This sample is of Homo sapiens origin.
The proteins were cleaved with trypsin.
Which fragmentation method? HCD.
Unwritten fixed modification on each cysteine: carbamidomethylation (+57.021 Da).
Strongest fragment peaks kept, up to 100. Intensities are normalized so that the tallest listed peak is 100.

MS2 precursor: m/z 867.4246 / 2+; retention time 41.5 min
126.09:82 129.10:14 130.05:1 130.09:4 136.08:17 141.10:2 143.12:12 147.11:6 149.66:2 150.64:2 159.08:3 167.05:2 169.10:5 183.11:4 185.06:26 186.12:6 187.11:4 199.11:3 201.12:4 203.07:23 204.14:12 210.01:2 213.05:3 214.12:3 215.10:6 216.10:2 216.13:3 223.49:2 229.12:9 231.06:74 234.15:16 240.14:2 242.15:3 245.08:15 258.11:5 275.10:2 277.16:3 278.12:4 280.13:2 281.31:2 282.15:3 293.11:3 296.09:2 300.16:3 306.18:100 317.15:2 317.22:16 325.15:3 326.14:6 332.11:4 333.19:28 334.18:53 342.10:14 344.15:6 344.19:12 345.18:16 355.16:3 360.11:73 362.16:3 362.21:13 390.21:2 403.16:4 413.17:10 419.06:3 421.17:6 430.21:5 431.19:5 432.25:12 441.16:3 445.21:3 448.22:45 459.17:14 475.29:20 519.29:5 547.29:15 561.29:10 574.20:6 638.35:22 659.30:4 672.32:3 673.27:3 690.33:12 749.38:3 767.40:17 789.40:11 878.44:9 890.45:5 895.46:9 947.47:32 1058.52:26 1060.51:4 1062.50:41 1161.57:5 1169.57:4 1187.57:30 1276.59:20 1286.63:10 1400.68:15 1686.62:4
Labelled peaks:
* 147.11 = y1 +K
* 234.15 = y2 +S
* 362.21 = y3 +Q
* 475.29 = y4 +L
* 638.35 = y5 +Y
* 767.40 = y6 +E
* 895.46 = y7 +Q
* 1058.52 = y8 +Y
* 1187.57 = y9 +E
* 1286.63 = y10 +V
* 1400.68 = y11 +N
* 334.18 = b2 +K(+42.01)Y
* 448.22 = b3 +N
* 547.29 = b4 +V
* 129.10 = y1-H2O
* 130.09 = y1-NH3
* 216.13 = y2-H2O
* 344.19 = y3-H2O
* 345.18 = y3-NH3
* 317.15 = b2-NH3
* 430.21 = b3-H2O
* 431.19 = b3-NH3
* 659.30 = b5-NH3
* 143.12 = a1
* 306.18 = a2
* 519.29 = a4
* 186.12 = int(NV-CO)
* 201.12 = int(VE-CO)
* 214.12 = int(NV)
* 216.10 = int(QS)
* 229.12 = int(VE)
* 242.15 = int(LQ)
* 258.11 = int(QE)
* 277.16 = int(YL)
* 278.12 = int(YN)
* 403.16 = int(EYQ-H2O)
* 421.17 = int(EYQ)
* 126.09 = K(ac)-NH3 immonium
* 136.08 = Y immonium
Possible identities: {"K(+42.01)YNVEYQEYLQSK": 0.70, "(+42.01)-KYNVEYQEYLQSK": 0.25}
Source protein: AMSH-like protease (STAMBPL1, Q96FJ0)
Taxon: Homo sapiens
Measured neutral mass: 1732.835 Da